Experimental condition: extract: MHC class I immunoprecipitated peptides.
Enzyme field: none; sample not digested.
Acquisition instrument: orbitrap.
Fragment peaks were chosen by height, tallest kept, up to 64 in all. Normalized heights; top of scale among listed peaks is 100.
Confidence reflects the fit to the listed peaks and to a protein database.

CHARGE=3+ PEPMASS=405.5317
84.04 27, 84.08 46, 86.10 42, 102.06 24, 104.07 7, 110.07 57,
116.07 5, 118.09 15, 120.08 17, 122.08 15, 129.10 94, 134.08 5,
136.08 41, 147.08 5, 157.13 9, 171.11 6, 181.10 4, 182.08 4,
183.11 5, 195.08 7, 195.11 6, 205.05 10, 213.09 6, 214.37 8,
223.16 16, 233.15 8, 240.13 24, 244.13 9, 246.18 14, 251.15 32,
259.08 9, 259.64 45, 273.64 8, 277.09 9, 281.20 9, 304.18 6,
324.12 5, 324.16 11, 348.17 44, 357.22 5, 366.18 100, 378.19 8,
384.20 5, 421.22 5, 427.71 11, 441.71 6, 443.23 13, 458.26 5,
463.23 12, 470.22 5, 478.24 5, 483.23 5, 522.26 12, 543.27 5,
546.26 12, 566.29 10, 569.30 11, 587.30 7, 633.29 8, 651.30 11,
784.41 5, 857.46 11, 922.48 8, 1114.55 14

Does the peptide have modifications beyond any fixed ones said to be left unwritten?
Yes, report oxidation on M7.

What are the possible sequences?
{"HLDPTEM(+15.99)EKV": 0.99}

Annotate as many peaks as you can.
366.18 → b3
110.07 → imm. H
84.08 → imm. K-NH3
348.17 → b3-H2O
86.10 → imm. L/I
251.15 → b2
84.04 → imm. E-H2O
102.06 → imm. E
223.16 → a2
118.09 → y1
246.18 → y2
546.26 → b5-H2O
463.23 → b4
522.26 → y4
651.30 → y5
273.64 → b5-H2O++
633.29 → y5-H2O
587.30 → y5-CH4SO
384.20 → p-CH4SO+++
458.26 → y4-CH4SO
357.22 → y3-H2O

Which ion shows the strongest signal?
Ion b3 is the peak at m/z 366.18: the first 3 residues (HLD), charge 1+.

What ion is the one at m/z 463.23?
The identity of the m/z 463.23 peak is b4: the first 4 residues (HLDP), charge 1+.

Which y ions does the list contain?
y1, y2, y4 and y5.